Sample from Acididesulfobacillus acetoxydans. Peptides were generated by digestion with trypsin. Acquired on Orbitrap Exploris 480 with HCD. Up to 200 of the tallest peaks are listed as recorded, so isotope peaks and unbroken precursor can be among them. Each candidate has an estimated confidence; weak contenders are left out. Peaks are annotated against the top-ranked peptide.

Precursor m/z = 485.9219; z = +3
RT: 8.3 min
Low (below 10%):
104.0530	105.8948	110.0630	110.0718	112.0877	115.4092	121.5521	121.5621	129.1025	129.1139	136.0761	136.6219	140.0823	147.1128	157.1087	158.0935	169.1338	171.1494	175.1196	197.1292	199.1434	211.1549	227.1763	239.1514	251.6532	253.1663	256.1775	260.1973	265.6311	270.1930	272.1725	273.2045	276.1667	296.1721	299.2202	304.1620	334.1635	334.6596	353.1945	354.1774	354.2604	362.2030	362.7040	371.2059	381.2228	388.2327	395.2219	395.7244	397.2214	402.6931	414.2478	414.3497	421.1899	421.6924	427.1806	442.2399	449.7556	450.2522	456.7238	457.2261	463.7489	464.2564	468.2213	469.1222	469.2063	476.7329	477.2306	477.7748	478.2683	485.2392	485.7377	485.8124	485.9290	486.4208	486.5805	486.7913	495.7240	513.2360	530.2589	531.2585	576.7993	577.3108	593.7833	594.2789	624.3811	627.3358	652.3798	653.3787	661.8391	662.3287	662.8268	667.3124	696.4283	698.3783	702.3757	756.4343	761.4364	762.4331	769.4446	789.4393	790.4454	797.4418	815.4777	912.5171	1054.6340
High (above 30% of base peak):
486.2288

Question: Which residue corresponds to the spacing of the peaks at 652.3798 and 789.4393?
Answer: A difference of 137.0595 is observed; it matches histidine (H), residue mass 137.0589.

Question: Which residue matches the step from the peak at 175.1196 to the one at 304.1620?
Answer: The residue matching the gap of 129.0424 is glutamate (E), residue mass 129.0426.

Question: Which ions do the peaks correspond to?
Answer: y1+ +R 175.1196, y2+ +E 304.1620, y4+ +PE 530.2589, y4++ 265.6311, y5+ +H 667.3124, y5++ 334.1635, y6++ +H 402.6931, y8++ +GE 495.7240, y10++ +PV 593.7833, b2+ +LR 270.1930, b6+ 652.3798, b7+ +H 789.4393, b7++ 395.2219, b8++ +H 463.7489, b10++ +PE 576.7993, y1-H2O+ 157.1087, y1-NH3+ 158.0935, y4-NH3+ 513.2360, b2-NH3+ 253.1663, a6+ 624.3811, imm H 110.0718, imm R-NH3 112.0877, imm R 129.1139, b7++ isotope 395.7244, y4+ isotope 531.2585, b6+ isotope 653.3787, b7+ isotope 790.4454

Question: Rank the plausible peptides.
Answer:
1. LRPVGEHHPEER: firm, 99%

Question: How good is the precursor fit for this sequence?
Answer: The deviation from the calculated m/z of 485.9199 is +4.1 ppm.